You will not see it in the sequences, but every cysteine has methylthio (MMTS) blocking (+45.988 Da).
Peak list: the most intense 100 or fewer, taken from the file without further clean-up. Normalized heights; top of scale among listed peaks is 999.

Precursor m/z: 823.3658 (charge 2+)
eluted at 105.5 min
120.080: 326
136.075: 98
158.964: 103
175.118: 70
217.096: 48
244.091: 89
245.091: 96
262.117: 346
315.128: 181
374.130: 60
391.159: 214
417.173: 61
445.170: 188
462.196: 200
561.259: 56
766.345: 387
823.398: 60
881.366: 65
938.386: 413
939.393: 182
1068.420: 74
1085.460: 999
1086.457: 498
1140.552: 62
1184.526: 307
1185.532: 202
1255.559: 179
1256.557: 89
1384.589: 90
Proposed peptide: FNEAVFGDNSFNER [secure]
Modifications: none
Calculated mass: 1644.7168 Da
Precursor mass error: +0.1 ppm
Share of listed intensity explained: 93%
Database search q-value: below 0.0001
Protein: Mitochondrial distribution and morphology protein 34 (MDM34, P53083)
Residues: 5-18
Residues the ladder does not order: F1-N2, N9-E13
Identified fragments: 120.080 = immonium F, 175.118 = y1, 244.091 = internal NE, 245.091 = b2-NH3, 262.117 = b2, 315.128 = internal NEA, 374.130 = b3-NH3, 391.159 = b3, 445.170 = b4-NH3, 462.196 = b4, 561.259 = b5, 766.345 = y6, 881.366 = y7, 938.386 = y8, 939.393 = y8 isotope, 1068.420 = y9-NH3, 1085.460 = y9, 1086.457 = y9 isotope, 1184.526 = y10, 1185.532 = y10 isotope, 1255.559 = y11, 1256.557 = y11 isotope, 1384.589 = y12

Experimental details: The sample material stems from Saccharomyces cerevisiae. Recorded for this sample: material: whole cell lysate, affinity pulldown eluate; medium: YPD; time: mid-exponential phase. Digestion enzyme: trypsin. Mass spectrometer: Q Exactive.